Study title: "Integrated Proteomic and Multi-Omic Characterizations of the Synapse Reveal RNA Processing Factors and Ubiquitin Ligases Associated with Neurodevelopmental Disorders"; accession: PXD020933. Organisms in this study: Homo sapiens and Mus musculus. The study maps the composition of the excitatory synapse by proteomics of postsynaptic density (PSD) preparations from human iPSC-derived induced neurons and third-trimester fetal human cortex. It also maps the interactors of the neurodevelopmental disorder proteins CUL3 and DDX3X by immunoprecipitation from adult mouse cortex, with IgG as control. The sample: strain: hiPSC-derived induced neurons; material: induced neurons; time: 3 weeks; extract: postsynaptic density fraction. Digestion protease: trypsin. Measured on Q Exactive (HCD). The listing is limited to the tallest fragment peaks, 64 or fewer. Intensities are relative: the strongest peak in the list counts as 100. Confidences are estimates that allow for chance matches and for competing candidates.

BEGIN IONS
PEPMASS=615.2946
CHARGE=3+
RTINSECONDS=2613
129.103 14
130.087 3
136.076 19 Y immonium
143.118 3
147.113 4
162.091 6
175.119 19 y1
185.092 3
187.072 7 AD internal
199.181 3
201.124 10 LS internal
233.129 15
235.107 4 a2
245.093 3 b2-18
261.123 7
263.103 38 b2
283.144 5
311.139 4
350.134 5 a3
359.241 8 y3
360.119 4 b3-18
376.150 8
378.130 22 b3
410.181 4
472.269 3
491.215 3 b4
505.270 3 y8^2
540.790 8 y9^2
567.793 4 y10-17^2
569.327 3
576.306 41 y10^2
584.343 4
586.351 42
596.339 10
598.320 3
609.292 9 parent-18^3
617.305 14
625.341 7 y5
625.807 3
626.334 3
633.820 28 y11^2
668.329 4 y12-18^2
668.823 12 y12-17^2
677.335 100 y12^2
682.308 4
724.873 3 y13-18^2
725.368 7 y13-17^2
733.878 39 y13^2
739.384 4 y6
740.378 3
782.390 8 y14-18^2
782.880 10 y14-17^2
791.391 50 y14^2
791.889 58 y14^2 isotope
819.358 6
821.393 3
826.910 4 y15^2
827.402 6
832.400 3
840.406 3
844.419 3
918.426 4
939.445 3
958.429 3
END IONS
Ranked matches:
1) [Formyl]-YADLSDAANRNHEALR (prob. 75%)
Precursor neutral mass: 1842.862 Da